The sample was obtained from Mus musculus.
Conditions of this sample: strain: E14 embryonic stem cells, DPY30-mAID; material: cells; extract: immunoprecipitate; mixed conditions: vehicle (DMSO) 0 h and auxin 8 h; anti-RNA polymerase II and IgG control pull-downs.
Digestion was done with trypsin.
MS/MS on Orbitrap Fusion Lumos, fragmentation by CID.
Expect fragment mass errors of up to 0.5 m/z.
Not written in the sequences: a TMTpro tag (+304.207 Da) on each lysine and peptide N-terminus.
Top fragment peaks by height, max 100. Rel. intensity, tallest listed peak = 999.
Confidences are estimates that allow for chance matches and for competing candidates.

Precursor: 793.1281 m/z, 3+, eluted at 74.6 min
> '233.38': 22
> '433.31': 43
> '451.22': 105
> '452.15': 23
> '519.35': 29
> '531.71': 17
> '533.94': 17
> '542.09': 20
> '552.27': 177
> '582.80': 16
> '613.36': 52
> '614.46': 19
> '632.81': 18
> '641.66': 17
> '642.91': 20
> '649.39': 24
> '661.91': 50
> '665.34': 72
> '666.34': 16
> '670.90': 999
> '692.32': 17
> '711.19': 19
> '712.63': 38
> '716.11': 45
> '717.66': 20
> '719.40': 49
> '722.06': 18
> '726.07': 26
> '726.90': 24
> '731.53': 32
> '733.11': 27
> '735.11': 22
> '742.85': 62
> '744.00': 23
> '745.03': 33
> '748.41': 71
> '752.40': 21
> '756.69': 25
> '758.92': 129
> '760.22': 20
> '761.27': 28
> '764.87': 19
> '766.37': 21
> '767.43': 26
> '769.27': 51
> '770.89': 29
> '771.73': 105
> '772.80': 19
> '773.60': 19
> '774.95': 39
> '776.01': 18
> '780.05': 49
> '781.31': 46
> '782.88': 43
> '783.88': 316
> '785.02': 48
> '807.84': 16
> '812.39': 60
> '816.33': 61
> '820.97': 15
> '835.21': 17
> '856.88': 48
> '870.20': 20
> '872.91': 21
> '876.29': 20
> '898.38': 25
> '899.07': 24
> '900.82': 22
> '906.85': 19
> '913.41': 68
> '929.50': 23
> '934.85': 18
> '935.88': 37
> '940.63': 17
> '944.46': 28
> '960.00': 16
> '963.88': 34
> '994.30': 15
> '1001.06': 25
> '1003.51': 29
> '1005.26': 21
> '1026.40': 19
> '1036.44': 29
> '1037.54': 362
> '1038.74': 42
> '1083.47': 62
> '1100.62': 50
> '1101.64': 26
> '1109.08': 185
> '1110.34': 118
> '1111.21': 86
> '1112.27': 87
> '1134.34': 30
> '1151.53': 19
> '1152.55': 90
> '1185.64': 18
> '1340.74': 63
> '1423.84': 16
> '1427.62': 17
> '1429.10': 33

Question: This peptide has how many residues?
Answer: Residue count: 13.

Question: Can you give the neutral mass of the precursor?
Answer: It is 2376.362 Da, since (m/z − 1.00728) × 3 gives that value.

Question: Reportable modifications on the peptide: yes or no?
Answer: No.

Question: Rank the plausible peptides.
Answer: KGPNGYDPQFITK
Match confidence: confident

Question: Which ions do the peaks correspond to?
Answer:
451.22	y1
552.27	y2
665.34	y3
812.39	y4
1037.54	y6
519.35	y6(2+)
1152.55	y7
613.36	b6(2+)
1340.74	b7
670.90	b7(2+)
719.40	b8(2+)
783.88	b9(2+)
856.88	b10(2+)
913.41	b11(2+)
766.37	a2
452.15	y1 13C
666.34	y3 13C

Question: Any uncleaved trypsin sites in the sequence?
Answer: 1, after K1.

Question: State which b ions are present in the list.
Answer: b6, b7, b8, b9, b10 and b11.

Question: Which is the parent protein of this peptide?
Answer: Putative helicase MOV-10 (Mov10, P23249), residues 716 to 728.